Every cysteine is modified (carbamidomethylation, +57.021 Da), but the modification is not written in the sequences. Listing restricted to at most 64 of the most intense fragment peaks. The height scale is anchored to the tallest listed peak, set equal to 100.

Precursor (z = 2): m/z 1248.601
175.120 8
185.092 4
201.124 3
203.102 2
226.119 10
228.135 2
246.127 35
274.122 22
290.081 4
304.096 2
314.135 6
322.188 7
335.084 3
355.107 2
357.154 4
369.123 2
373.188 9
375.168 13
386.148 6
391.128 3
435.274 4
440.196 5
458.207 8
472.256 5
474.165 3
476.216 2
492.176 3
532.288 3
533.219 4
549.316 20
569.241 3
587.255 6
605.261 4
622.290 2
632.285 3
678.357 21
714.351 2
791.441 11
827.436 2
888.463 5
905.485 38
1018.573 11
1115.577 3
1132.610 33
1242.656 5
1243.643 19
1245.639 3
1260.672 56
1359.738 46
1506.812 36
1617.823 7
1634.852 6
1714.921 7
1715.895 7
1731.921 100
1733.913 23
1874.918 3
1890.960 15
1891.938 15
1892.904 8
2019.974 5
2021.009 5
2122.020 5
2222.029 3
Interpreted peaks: y1 +R = 175.120; y2 +F = 322.188; y3 +L = 435.274; y4 +N = 549.316; y5 +E = 678.357; y6 +I = 791.441; y7 +N = 905.485; y8 +I = 1018.573; y9 +N = 1132.610; y10 +Q = 1260.672; y11 +V = 1359.738; y12 +F = 1506.812; y13 +Q = 1634.852; y14 +P = 1731.921; y15 +C = 1891.938; y16 +E = 2021.009; y17 +T = 2122.020; b2 +(carb)-MV = 274.122; b3 +T = 375.168; b4 +T = 476.216; b5 +E = 605.261; y4-NH3 = 532.288; y7-NH3 = 888.463; y9-NH3 = 1115.577; y10-H2O = 1242.656; y10-NH3 = 1243.643; y13-NH3 = 1617.823; y15-NH3 = 1874.918; b3-H2O = 357.154; b4-H2O = 458.207; b5-H2O = 587.255; a2 = 246.127; TT-H2O internal = 185.092; VT internal = 201.124; TT internal = 203.102; PQ internal = 226.119; VQ internal = 228.135; EC internal = 290.081; PQF internal = 373.188; CPQ internal = 386.148; TEC internal = 391.128; PQFV internal = 472.256; TTEC internal = 492.176; CPQF internal = 533.219
Suggested sequence: (carb)-MVTTECPQFVQNINIENLFR
Probability correct: 0.85
Intensity explained: 85%
Backbone bonds with an ion: 18 of 19
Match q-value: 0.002
Source protein: Protein S100-A8 (S100a8, P27005)
Residues: 37-56
Observed mass: 2495.187 Da
Residues whose order the peaks leave open: M1-V2

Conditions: Origin (species): Mus musculus. Recorded for this sample: strain: C57BL/6; material: knee joint cartilage; health: osteoarthritis (anterior cruciate ligament transection). Enzymatic digestion was performed using trypsin. Tandem mass spectra were obtained on Q Exactive HF.